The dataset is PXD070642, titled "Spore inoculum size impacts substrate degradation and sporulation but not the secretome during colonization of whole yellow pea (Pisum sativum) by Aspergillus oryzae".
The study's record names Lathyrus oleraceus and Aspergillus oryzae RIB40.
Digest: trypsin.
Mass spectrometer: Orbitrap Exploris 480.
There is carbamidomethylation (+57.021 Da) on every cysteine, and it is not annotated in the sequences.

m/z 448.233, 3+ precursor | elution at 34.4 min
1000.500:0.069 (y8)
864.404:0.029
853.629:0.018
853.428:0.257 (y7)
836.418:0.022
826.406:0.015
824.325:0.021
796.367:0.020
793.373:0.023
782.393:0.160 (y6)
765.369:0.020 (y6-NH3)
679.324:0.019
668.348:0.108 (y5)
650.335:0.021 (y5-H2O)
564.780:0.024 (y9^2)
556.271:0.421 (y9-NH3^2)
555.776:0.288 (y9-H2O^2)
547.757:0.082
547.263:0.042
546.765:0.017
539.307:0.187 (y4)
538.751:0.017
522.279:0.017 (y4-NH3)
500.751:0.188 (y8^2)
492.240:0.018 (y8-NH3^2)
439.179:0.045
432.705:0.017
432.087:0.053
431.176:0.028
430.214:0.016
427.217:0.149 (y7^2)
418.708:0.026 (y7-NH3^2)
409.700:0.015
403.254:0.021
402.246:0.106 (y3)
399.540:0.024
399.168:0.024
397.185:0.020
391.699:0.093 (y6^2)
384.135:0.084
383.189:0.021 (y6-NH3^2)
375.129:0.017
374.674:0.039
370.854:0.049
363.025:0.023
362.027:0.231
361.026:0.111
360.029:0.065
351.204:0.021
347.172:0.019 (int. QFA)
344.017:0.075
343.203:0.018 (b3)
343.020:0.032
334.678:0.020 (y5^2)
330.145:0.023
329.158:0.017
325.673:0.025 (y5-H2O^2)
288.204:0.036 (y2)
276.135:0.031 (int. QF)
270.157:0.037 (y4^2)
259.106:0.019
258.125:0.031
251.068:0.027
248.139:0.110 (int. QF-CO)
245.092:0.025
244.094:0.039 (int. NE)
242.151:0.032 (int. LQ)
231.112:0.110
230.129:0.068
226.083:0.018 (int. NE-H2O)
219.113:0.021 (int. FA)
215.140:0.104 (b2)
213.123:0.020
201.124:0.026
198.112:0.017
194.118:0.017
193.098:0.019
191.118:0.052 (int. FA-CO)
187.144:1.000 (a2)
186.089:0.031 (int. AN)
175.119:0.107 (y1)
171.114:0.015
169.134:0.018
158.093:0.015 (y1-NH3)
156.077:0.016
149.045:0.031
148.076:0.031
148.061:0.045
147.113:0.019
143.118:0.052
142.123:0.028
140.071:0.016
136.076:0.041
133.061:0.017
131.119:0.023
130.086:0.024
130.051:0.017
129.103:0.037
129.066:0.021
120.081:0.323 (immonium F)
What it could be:
1. TLQFANEHNIR (99%)
Modified residues: none | Formula: C58H91N19O18 | Calculated mass: 1341.6789 Da | Share of listed intensity explained: 66% | Cleavages seen: 9 of 10 | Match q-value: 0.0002 | Source protein: DNA, SC005 (AO090005000347, Q2USP5)